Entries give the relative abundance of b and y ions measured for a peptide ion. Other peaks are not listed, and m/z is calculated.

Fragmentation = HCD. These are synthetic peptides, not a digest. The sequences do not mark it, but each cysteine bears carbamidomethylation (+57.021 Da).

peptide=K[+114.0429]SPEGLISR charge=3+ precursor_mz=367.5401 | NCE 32
175.1190	45	y1+
188.1212	5	y3++
262.1510	65	y2+
330.1772	17	b2+
375.2350	100	y3+
386.2216	7	y7++
488.3191	13	y4+
545.3406	83	y5+
613.2940	12	b5+
674.3832	35	y6+
771.4359	9	y7+

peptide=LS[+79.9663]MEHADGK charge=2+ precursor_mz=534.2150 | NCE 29
147.1128	10	y1+
204.1343	100	y2+
264.1323	2	y5++
281.0897	5	b2+
319.1612	12	y3+
328.6536	3	y6++
390.1983	18	y4+
394.1738	7	y7++
477.6730	3	y8++
527.2573	32	y5+
656.2998	24	y6+
787.3403	14	y7+
954.3387	4	y8+

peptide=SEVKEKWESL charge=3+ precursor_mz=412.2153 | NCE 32
132.1019	66	y1+
217.0819	100	b2+
219.1339	31	y2+
316.1503	4	b3+
444.2347	22	b7++
460.2478	10	y7++
508.7560	6	b8++
509.7820	7	y8++
534.2559	6	y4+
552.2720	8	b9++
573.2878	16	b5+
574.3033	4	y9++
662.3508	9	y5+
791.3934	13	y6+
887.4622	24	b7+
919.4883	6	y7+

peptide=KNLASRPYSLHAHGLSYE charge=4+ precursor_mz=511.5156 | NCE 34
148.0604	100	y1+
243.1452	4	b2+
311.1237	16	y2+
335.7034	4	b6++
356.2292	3	b3+
423.2350	1	b11+++
492.6004	16	b13+++
509.2774	1	b9++
511.6075	66	b14+++
549.3022	22	b15+++
565.8195	4	b10++
578.3129	32	b16+++
632.6674	1	b17+++
634.3489	12	b11++
669.8675	16	b12++
738.3969	7	b13++
766.9077	7	b14++
823.4497	3	b15++
866.9657	4	b16++

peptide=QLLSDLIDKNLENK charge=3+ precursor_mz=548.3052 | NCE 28
147.1128	4	y1+
242.1499	7	b2+
261.1557	15	y2+
373.2138	5	y6++
390.1983	2	y3+
430.7273	4	y7++
487.2693	6	y8++
503.2824	2	y4+
543.8113	19	y9++
601.3248	20	y10++
617.3253	7	y5+
644.8408	100	y11++
701.3828	62	y12++
745.4203	4	y6+
748.9014	2	b13++
757.9249	6	y13++
860.4472	13	y7+
973.5313	6	y8+

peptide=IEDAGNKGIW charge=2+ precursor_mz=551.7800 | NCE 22
205.0972	58	y1+
243.1339	61	b2+
318.1812	2	y2+
358.1609	15	b3+
393.1931	1	b8++
429.1980	7	b4+
430.7167	1	y8++
449.7351	3	b9++
486.2195	3	b5+
495.2380	4	y9++
503.2976	2	y4+
600.2624	1	b6+
617.3406	3	y5+
674.3621	21	y6+
728.3574	2	b7+
745.3992	16	y7+
785.3788	11	b8+
860.4261	100	y8+
898.4629	83	b9+
989.4687	20	y9+

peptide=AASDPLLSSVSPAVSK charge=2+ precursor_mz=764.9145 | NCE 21
143.0815	14	b2+
147.1128	4	y1+
230.1135	5	b3+
234.1448	34	y2+
333.2133	5	y3+
345.1405	37	b4+
442.1932	6	b5+
501.3031	33	y5+
555.2773	23	b6+
588.3351	46	y6+
592.8479	100	y12++
650.3614	19	y13++
668.3614	68	b7+
687.4036	17	y7+
693.8774	13	y14++
729.3959	3	y15++
755.3934	25	b8+
774.4356	37	y8+
842.4254	7	b9+
861.4677	92	y9+
941.4938	8	b10+
974.5517	25	y10+
1028.5259	11	b11+
1087.6357	6	y11+
1184.6885	36	y12+
1196.6157	2	b13+
1295.6842	10	b14+
1299.7155	2	y13+
1386.7474	2	y14+

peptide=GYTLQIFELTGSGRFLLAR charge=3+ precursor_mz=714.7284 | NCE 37
175.1190	43	y1+
221.0921	20	b2+
246.1561	9	y2+
322.1397	33	b3+
488.7880	6	y9++
539.3118	18	y10++
595.8538	39	y11++
619.3926	6	y5+
660.3751	22	y12++
733.9094	100	y13++
790.4514	95	y14++
854.4807	73	y15++
911.0227	29	y16++
961.5466	27	y17++